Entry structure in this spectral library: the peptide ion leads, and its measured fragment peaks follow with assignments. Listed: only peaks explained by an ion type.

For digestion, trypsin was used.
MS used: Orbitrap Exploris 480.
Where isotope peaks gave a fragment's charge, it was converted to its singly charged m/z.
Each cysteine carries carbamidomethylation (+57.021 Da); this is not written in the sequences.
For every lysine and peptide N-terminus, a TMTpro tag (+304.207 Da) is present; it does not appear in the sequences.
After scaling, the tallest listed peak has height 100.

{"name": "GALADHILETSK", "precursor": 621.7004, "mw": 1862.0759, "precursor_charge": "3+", "data": [[110.071, 100, "imm. H"], [305.214, 12, "tag ion"], [451.319, 29, "y1"], [491.785, 5, "b7(2+)"], [538.352, 10, "y2"], [546.357, 5, "b3"], [617.392, 7, "b4"], [639.398, 7, "y3"], [732.420, 83, "b5"], [768.438, 6, "y4"], [841.483, 20, "a6"], [869.477, 53, "b6"], [881.523, 21, "y5"]]}
Posterior probability: 99%

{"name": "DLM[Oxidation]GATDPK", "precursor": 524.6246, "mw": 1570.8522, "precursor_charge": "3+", "data": [[212.102, 5, "internal-GAT-H2O"], [230.113, 5, "internal-GAT"], [305.214, 9, "tag ion"], [323.197, 3, "y3-H2O(2+)"], [392.246, 2, "a1"], [420.240, 21, "b1"], [451.319, 32, "y1"], [505.329, 4, "a2"], [533.324, 57, "b2"], [548.371, 100, "y2"], [663.397, 4, "y3"], [673.382, 9, "b4-CH4SO"], [680.359, 34, "b3"], [737.380, 29, "b4"], [744.419, 6, "b5-CH4SO"], [892.496, 36, "y6"], [960.492, 4, "b7-CH4SO"]]}
Posterior probability: 99%